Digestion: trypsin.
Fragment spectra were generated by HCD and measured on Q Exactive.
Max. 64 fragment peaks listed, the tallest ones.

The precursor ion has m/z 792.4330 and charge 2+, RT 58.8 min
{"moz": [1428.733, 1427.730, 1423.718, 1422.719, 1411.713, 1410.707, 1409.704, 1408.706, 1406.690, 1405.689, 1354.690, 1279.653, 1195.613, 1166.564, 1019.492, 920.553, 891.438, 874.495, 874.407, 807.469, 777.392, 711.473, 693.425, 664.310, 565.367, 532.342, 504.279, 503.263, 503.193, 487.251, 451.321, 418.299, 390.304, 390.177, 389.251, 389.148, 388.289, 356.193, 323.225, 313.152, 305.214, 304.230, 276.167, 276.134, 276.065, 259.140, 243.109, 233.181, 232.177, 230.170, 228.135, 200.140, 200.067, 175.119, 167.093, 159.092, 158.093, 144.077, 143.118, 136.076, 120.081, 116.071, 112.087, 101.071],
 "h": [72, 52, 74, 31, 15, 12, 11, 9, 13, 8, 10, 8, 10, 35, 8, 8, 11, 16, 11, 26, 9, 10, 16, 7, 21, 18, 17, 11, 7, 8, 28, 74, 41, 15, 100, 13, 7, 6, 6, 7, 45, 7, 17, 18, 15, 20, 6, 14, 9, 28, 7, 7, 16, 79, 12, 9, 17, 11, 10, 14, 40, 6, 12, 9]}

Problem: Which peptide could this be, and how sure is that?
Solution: [TMTpro]-IFQNLC[Carbamidomethyl]DITR
Match confidence: very strong, 99%
Alternative assignments: none

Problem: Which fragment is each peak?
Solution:
mz,ion
101.071,imm(Q)
112.087,imm(R-17)
120.081,imm(F)
158.093,y1-17
175.119,y1
200.140,internal-NL-28
228.135,internal-NL
243.109,internal-QN
259.140,y2-17
276.065,internal-C[Carbamidomethyl]D
276.134,internal-FQ
276.167,y2
305.214,intact tag
356.193,internal-QNL
389.148,internal-LC[Carbamidomethyl]D
389.251,y3
390.177,internal-FQN
390.304,a1
418.299,b1
487.251,y4-17
503.193,internal-NLC[Carbamidomethyl]D
503.263,internal-FQNL
504.279,y4
565.367,b2
664.310,y5
693.425,b3
777.392,y6
807.469,b4
874.407,y7-17
891.438,y7
920.553,b5
1019.492,y8
1166.564,y9
1195.613,b7

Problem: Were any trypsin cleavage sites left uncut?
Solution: Missed cleavages: none.

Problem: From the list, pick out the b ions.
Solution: b1, b2, b3, b4, b5 and b7.